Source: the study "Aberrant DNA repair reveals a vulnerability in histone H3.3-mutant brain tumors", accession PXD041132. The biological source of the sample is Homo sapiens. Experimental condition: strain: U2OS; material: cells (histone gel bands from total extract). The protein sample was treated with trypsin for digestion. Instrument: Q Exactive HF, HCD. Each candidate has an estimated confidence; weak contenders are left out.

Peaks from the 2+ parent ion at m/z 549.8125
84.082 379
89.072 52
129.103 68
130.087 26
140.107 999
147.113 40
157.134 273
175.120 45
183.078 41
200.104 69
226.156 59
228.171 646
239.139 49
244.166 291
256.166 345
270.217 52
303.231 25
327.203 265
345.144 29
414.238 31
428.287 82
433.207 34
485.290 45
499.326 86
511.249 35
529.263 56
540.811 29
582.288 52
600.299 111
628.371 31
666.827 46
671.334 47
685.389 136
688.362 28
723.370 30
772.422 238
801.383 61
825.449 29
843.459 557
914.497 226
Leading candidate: K[Propionyl]AASGEAK[Propionyl]PK
Probability: 0.80
Competing matches: [Propionyl]-KAASGEAK[Propionyl]PK (prob. 0.10)
The fragments leave the site open.
Neutral mass: 1097.610 Da
Interpreted peaks for the first candidate:
m/z 228.171: a2
m/z 843.459: y8
m/z 84.082: immonium K-NH3
m/z 256.166: b2
m/z 244.166: y2
m/z 157.134: a1
m/z 327.203: b3
m/z 772.422: y7
m/z 914.497: y9
m/z 685.389: y6
m/z 600.299: b6
m/z 499.326: y4
m/z 428.287: y3
m/z 129.103: y1-H2O
m/z 226.156: y2-H2O
m/z 582.288: b6-H2O
m/z 239.139: b2-NH3
m/z 671.334: b7
m/z 147.113: y1
m/z 414.238: b4
m/z 628.371: y5
m/z 345.144: internal ASGE
m/z 825.449: y8-H2O
m/z 540.811: prec-H2O²⁺
m/z 130.087: y1-NH3